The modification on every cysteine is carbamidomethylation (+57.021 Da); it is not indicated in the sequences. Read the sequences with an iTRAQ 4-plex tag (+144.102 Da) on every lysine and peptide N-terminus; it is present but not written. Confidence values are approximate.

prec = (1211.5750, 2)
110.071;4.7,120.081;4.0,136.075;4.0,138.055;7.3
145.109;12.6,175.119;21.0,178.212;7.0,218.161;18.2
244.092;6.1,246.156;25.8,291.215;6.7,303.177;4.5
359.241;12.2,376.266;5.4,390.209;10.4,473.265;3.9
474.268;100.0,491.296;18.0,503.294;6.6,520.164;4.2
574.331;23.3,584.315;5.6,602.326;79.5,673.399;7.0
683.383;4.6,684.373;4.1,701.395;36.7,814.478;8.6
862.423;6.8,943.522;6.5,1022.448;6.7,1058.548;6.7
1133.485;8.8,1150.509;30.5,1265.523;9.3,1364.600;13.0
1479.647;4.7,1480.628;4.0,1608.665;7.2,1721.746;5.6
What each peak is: y1+ at 175.119, y2+ at 303.177, y3+ at 390.209, y4+ at 503.294, y5+ at 574.331, y7+ at 862.423, y8+ at 1022.448, y9+ at 1150.509, y11+ at 1364.600, y13+ at 1608.665, y14+ at 1721.746, b1+ at 246.156, b2+ at 359.241, b3+ at 474.268, b4+ at 602.326, b5+ at 701.395, b6+ at 814.478, b7+ at 943.522, b8+ at 1058.548, y9-NH3+ at 1133.485, b4-H2O+ at 584.315, b5-H2O+ at 683.383, b5-NH3+ at 684.373, a1+ at 218.161, a5+ at 673.399, DQ internal at 244.092, CCQA internal at 520.164, tag ion at 145.109
Best hit: TLDQVLEDVDQCCQALSQR
P(correct): 99%
Alternative assignments: n/a
Modified residues: only the fixed ones; Formula: C95[13C]3H164N29[15N]O37S2; Precursor mass error: -1.3 ppm; Explained intensity: 86%; Measured neutral mass: 2421.135 Da

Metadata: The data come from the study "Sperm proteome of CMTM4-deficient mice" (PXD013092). The sample comes from Mus musculus. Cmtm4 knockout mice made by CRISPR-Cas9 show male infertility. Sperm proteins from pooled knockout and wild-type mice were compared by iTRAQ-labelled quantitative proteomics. Conditions of this sample: material: sperm; itraq mix: Cmtm4 knockout and wild type. The peptides come from proteins digested with trypsin. Acquired on Q Exactive.